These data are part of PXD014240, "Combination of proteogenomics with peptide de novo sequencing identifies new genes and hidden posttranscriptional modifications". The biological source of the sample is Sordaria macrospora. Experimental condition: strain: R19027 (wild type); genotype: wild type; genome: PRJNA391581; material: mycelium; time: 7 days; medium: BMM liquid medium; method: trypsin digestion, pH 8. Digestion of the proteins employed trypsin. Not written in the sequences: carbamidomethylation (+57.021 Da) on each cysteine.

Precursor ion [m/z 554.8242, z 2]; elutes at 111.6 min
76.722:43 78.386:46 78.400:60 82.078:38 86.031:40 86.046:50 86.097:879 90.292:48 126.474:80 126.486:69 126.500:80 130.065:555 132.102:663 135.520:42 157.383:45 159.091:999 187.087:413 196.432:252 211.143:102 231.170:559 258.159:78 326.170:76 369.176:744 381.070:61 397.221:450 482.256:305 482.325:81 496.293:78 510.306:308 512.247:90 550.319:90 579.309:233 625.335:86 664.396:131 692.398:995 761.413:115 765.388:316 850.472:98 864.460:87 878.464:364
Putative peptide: IPGVDPLWVL [near certain, 99%]
Modifications: none
Elemental formula: C55H85N11O13
Precursor error: +0.9 ppm
Share of listed intensity explained: 68%
Bonds covered: 6 of 9
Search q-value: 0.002
Protein match: alpha-glucosidase (SMACR_08406, A0A8S8ZKS2)
Protein's organism: Sordaria macrospora
Neutral mass: 1107.634 Da
Cleavage: one end was not made by the enzyme
Peak assignments:
76.722 43 n/a
78.386 46 n/a
78.400 60 n/a
82.078 38 n/a
86.031 40 n/a
86.046 50 n/a
86.097 879 L/I immonium
90.292 48 n/a
126.474 80 n/a
126.486 69 n/a
126.500 80 n/a
130.065 555 n/a
132.102 663 y1
135.520 42 n/a
157.383 45 n/a
159.091 999 W immonium
187.087 413 n/a
196.432 252 n/a
211.143 102 b2
231.170 559 y2
258.159 78 n/a
326.170 76 DPL internal
369.176 744 PGVD internal
381.070 61 n/a
397.221 450 PLW internal
482.256 305 b5
482.325 81 n/a
496.293 78 PLWV internal
510.306 308 n/a
512.247 90 DPLW internal
550.319 90 n/a
579.309 233 b6
625.335 86 n/a
664.396 131 a7
692.398 995 b7
761.413 115 n/a
765.388 316 n/a
850.472 98 n/a
864.460 87 n/a
878.464 364 b8